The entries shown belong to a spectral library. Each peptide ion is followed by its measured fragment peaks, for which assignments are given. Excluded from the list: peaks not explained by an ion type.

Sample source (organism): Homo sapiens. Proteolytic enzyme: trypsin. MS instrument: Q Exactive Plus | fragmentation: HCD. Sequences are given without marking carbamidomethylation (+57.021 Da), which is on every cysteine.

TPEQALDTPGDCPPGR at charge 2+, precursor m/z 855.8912
171.112	362	a_2
175.119	461	y_1
199.107	387	b_2
328.150	317	b_3
329.192	213	y_3
355.161	463	int. PEQ
426.246	614	y_4
456.209	390	b_4
527.246	484	b_5
586.276	987	y_5
755.352	291	b_7
956.423	999	y_9
1071.451	926	y_10
1184.536	793	y_11
1255.576	682	y_12
1383.626	303	y_13
P(correct): 99%

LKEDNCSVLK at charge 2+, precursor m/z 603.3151
129.102	999	y_1-H2O
130.086	127	y_1-NH3
147.113	220	y_1
213.159	17	int. VL
242.186	110	b_2
258.143	19	int. KE
260.198	79	y_2
538.258	21	y_9-NH3^2
546.772	193	y_9^2
720.370	74	y_6
835.402	85	y_7
946.429	52	b_8
964.441	338	y_8
P(correct): 99%

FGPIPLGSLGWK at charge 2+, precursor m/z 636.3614
120.081	462	imm. F
127.087	60	int. GP-CO
129.103	90	y_1-H2O
130.086	88	y_1-NH3
147.113	87	y_1
155.082	122	int. GP
159.092	53	imm. W
173.129	41	int. SL-CO
183.149	870	int. PI-CO
201.123	168	int. SL
205.097	23	b_2
211.144	116	int. PI
268.166	81	int. GPI
302.149	189	b_3
333.191	38	y_2
387.238	215	a_4
390.213	92	y_3
415.235	23	b_4
429.248	138	y_8^2
503.296	40	y_4
590.328	54	y_5
647.350	138	y_6
760.434	49	y_7
839.484	23	y_8-H2O
857.487	999	y_8
P(correct): 99%